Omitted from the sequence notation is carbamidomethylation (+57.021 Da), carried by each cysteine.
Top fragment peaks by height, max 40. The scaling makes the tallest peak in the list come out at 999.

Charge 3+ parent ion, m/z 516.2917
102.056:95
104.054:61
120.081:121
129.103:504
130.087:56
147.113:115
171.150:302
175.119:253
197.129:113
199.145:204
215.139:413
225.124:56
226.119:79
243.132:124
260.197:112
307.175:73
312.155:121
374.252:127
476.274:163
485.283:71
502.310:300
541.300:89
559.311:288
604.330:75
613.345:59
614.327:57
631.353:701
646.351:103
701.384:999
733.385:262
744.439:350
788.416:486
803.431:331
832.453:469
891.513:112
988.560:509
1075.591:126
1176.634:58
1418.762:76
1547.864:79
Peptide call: KLETSPFIEQAKR (firm)
Precursor error: +1.1 ppm
Share of listed intensity explained: 50%
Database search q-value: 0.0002
Protein: Heat shock protein 83 (Tb10.26.1080, Q389P1)
Residues: 476-488
Species: Trypanosoma brucei
Stretches of unproven order: L2-E3, A11-K12
Ions assigned:
m/z 175.119: y1
m/z 374.252: y3
m/z 502.310: y4
m/z 631.353: y5
m/z 744.439: y6
m/z 891.513: y7
m/z 988.560: y8
m/z 1075.591: y9
m/z 1176.634: y10
m/z 1418.762: y12
m/z 559.311: b5
m/z 803.431: b7
m/z 485.283: y4-17
m/z 613.345: y5-18
m/z 614.327: y5-17
m/z 307.175: y5-18^2+
m/z 541.300: b5-18
m/z 215.139: int(LE-28)
m/z 225.124: int(LE-18)
m/z 243.132: int(LE)
m/z 102.056: imm(E)
m/z 120.081: imm(F)

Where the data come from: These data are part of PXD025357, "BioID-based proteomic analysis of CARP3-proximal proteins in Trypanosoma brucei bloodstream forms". Sample source (organism): Trypanosoma brucei. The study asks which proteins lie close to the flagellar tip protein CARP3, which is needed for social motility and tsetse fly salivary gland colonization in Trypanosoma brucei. The sample: material: cells; time: bloodstream form. Peptides were generated by digestion with trypsin. Instrument of acquisition: Q Exactive. The peak lists were processed by MaxQuant, which moves fragments of known charge to their 1+ m/z.